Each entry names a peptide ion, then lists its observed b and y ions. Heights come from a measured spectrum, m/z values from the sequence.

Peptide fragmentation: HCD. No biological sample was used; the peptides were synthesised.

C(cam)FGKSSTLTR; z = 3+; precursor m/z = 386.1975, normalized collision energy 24
175.12: 37 [y1+], 195.13: 3 [y3++], 276.17: 60 [y2+], 308.11: 9 [b2+], 334.15: 3 [b6++], 365.13: 3 [b3+], 389.25: 65 [y3+], 396.73: 4 [y7++], 425.24: 100 [y8++], 490.30: 38 [y4+]
498.78: 78 [y9++], 577.33: 22 [y5+], 580.25: 3 [b5+], 664.36: 53 [y6+]

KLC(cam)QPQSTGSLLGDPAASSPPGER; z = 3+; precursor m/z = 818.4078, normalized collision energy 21
175.12: 1 [y1+], 242.19: 2 [b2+], 278.15: 6 [y5++], 304.16: 1 [y2+], 361.18: 1 [y3+], 402.22: 3 [b3+], 458.24: 7 [y4+], 484.74: 100 [y10++], 500.75: 1 [b9++], 530.28: 15 [b4+]
542.26: 8 [y11++], 544.26: 8 [b10++], 555.29: 56 [y5+], 570.77: 6 [y12++], 600.81: 22 [b11++], 627.31: 11 [y13++], 642.32: 23 [y6+], 657.35: 39 [b12++], 683.85: 3 [y14++], 685.86: 11 [b13++]
727.37: 1 [y15++], 729.35: 39 [y7+], 743.37: 49 [b14++], 755.39: 5 [b6+], 755.88: 1 [y16++], 791.90: 5 [b15++], 800.39: 21 [y8+], 806.40: 6 [y17++], 827.42: 15 [b16++], 842.42: 3 [b7+]
849.92: 2 [y18++], 862.94: 22 [b17++], 871.43: 10 [y9+], 906.45: 10 [b18++], 943.47: 5 [b8+], 949.97: 12 [b19++], 962.47: 5 [y20++], 968.48: 72 [y10+], 1000.49: 2 [b9+], 1083.51: 13 [y11+]
1087.52: 6 [b10+], 1140.53: 44 [y12+], 1200.60: 14 [b11+], 1253.61: 8 [y13+], 1313.69: 7 [b12+], 1366.70: 1 [y14+], 1370.71: 5 [b13+], 1485.74: 32 [b14+], 1898.93: 1 [b19+]

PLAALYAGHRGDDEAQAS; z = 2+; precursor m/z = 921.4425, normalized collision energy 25
211.14: 9 [b2+], 282.18: 17 [b3+], 305.15: 4 [y3+], 353.22: 30 [b4+], 376.18: 3 [y4+], 466.30: 23 [b5+], 629.37: 14 [b6+], 669.33: 15 [b13++], 700.40: 10 [b7+], 733.85: 19 [b14++]
769.37: 22 [b15++], 780.86: 5 [y15++], 816.37: 17 [y16++], 833.40: 96 [b16++], 868.92: 100 [b17++], 872.92: 5 [y17++], 894.48: 5 [b9+], 948.40: 10 [y9+], 1050.58: 6 [b10+], 1085.46: 11 [y10+]
1142.48: 29 [y11+], 1213.52: 30 [y12+], 1222.63: 5 [b12+], 1337.66: 12 [b13+], 1376.58: 36 [y13+], 1466.70: 4 [b14+], 1489.67: 12 [y14+], 1537.74: 6 [b15+], 1560.70: 7 [y15+], 1631.74: 7 [y16+]

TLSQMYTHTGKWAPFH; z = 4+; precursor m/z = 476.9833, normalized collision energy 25
156.08: 34 [y1+], 215.14: 39 [b2+], 302.17: 2 [b3+], 303.15: 4 [y2+], 329.16: 3 [y5++], 360.85: 1 [y9+++], 394.53: 2 [y10+++], 400.20: 28 [y3+], 421.72: 3 [y7++], 448.89: 3 [y11+++]
471.24: 13 [y4+], 472.24: 8 [y8++], 492.57: 5 [y12+++], 535.25: 4 [y13+++], 540.77: 13 [y9++], 564.26: 64 [y14+++], 591.30: 18 [y10++], 601.96: 6 [y15+++], 657.31: 9 [y5+], 672.83: 38 [y11++]
738.35: 100 [y12++], 802.38: 4 [y13++], 842.43: 5 [y7+], 845.89: 4 [y14++], 943.48: 5 [y8+], 1181.59: 1 [y10+]

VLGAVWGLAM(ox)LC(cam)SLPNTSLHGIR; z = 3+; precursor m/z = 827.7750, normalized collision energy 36
175.12: 17 [y1+], 213.16: 21 [b2+], 270.18: 23 [b3+], 288.20: 3 [y2+], 341.22: 21 [b4+], 345.22: 9 [y3+], 482.28: 13 [y4+], 595.37: 3 [y5+], 677.85: 4 [y12++], 682.40: 3 [y6+]
897.49: 12 [y8+], 994.54: 100 [y9+], 1097.56: 3 [b21++], 1107.63: 9 [y10+], 1194.66: 16 [y11+], 1354.69: 20 [y12+], 1467.77: 13 [y13+]

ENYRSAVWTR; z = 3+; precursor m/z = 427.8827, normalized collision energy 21
175.12: 3 [y1+], 231.63: 11 [y3++], 244.09: 1 [b2+], 276.17: 17 [y2+], 281.16: 12 [y4++], 325.65: 1 [b5++], 361.17: 3 [b6++], 410.70: 1 [b7++], 438.25: 8 [y7++], 462.25: 100 [y3+]
519.78: 20 [y8++], 561.31: 34 [y4+], 576.80: 11 [y9++], 650.29: 1 [b5+], 719.38: 3 [y6+], 721.33: 7 [b6+], 820.39: 3 [b7+]

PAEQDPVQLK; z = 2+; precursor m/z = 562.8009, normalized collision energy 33
147.11: 63 [y1+], 169.10: 100 [b2+], 260.20: 26 [y2+], 298.14: 33 [b3+], 388.26: 22 [y3+], 426.20: 19 [b4+], 487.32: 13 [y4+], 541.23: 45 [b5+], 584.38: 93 [y5+], 699.40: 26 [y6+]
737.35: 16 [b7+], 827.46: 21 [y7+], 865.41: 6 [b8+], 956.50: 39 [y8+], 1027.54: 41 [y9+]

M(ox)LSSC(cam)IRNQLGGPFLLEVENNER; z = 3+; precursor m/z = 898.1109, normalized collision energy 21
175.12: 12 [y1+], 261.13: 36 [b2+], 304.16: 6 [y2+], 348.16: 12 [b3+], 418.20: 5 [y3+], 532.25: 27 [y4+], 553.76: 20 [b9++], 610.30: 24 [b10++], 638.81: 9 [b11++], 661.29: 53 [y5+]
667.32: 22 [b12++], 680.35: 51 [y11++], 708.86: 20 [y12++], 715.85: 8 [b13++], 737.37: 15 [y13++], 760.36: 53 [y6+], 789.38: 53 [b14++], 845.92: 62 [b15++], 889.40: 100 [y7+], 902.47: 54 [b16++]
966.99: 36 [b17++], 1002.49: 97 [y8+], 1016.52: 16 [b18++], 1081.04: 8 [b19++], 1106.51: 14 [b9+], 1115.57: 21 [y9+], 1129.57: 11 [y19++], 1173.09: 15 [y20++], 1216.60: 42 [y21++], 1219.59: 21 [b10+]
1276.61: 13 [b11+], 1333.64: 22 [b12+], 1359.69: 18 [y11+], 1416.71: 6 [y12+], 1473.73: 22 [y13+]

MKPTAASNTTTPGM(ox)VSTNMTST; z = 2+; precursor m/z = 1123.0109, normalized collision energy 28
207.10: 8 [y2+], 260.14: 19 [b2+], 308.15: 7 [y3+], 439.19: 4 [y4+], 458.24: 4 [b4+], 529.28: 7 [b5+], 553.23: 11 [y5+], 600.32: 13 [b6+], 654.28: 4 [y6+], 687.35: 5 [b7+]
703.33: 24 [b14++], 741.31: 7 [y7+], 752.86: 3 [b15++], 796.38: 4 [b16++], 801.39: 15 [b8+], 840.38: 9 [y8+], 902.44: 12 [b9+], 903.92: 10 [b18++], 969.44: 15 [b19++], 987.41: 5 [y9+]
1003.49: 23 [b10+], 1063.48: 6 [b21++], 1104.54: 100 [b11+], 1141.49: 74 [y11+], 1242.53: 8 [y12+], 1258.61: 5 [b13+], 1405.65: 11 [b14+], 1504.71: 18 [b15+], 1591.75: 8 [b16+], 1806.84: 4 [b18+]

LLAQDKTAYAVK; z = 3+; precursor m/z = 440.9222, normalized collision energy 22
147.11: 2 [y1+], 227.18: 12 [b2+], 240.64: 1 [y4++], 246.18: 1 [y2+], 298.21: 1 [b3+], 317.22: 1 [y3+], 326.69: 1 [y6++], 448.25: 1 [y8++], 480.28: 2 [y4+], 512.28: 3 [y9++]
538.29: 2 [b10++], 547.80: 100 [y10++], 551.32: 1 [y5+], 604.34: 42 [y11++], 652.37: 2 [y6+], 780.46: 1 [y7+], 895.49: 2 [y8+]

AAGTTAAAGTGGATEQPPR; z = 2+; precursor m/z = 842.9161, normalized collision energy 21
175.12: 2 [y1+], 272.17: 3 [y2+], 301.15: 5 [b4+], 369.22: 100 [y3+], 402.20: 8 [b5+], 473.24: 17 [b6+], 497.28: 17 [y4+], 544.27: 27 [b7+], 571.28: 1 [y12++], 606.80: 1 [y13++]
615.31: 34 [b8+], 626.33: 6 [y5+], 642.32: 1 [y14++], 672.33: 9 [b9+], 692.84: 4 [y15++], 727.37: 18 [y6+], 743.37: 2 [y16++], 771.88: 7 [y17++], 773.38: 16 [b10+], 798.41: 8 [y7+]
830.40: 7 [b11+], 855.43: 19 [y8+], 887.42: 5 [b12+], 912.45: 42 [y9+], 958.46: 9 [b13+], 1013.50: 20 [y10+], 1059.51: 3 [b14+], 1070.52: 75 [y11+], 1141.56: 43 [y12+], 1188.55: 7 [b15+]
1212.60: 32 [y13+], 1283.63: 12 [y14+], 1316.61: 40 [b16+], 1384.68: 5 [y15+], 1413.66: 1 [b17+]

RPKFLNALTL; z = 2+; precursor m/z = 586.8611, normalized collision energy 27
132.10: 11 [y1+], 233.15: 84 [y2+], 254.16: 17 [b2+], 346.23: 4 [y3+], 382.26: 4 [b3+], 414.25: 22 [b7++], 470.79: 51 [b8++], 521.31: 43 [b9++], 529.32: 7 [b4+], 642.41: 12 [b5+]
644.40: 2 [y6+], 756.45: 15 [b6+], 827.49: 32 [b7+], 919.56: 2 [y8+], 940.57: 100 [b8+]

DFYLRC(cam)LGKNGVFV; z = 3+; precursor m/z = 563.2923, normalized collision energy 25
118.09: 55 [y1+], 263.10: 34 [b2+], 265.15: 49 [y2+], 426.17: 9 [b3+], 497.26: 9 [y9++], 575.31: 4 [y10++], 631.86: 23 [y11++], 662.83: 8 [b11++], 712.36: 30 [b12++], 713.39: 100 [y12++]
720.40: 9 [y7+], 785.90: 22 [b13++], 968.47: 8 [b7+], 1025.49: 6 [b8+]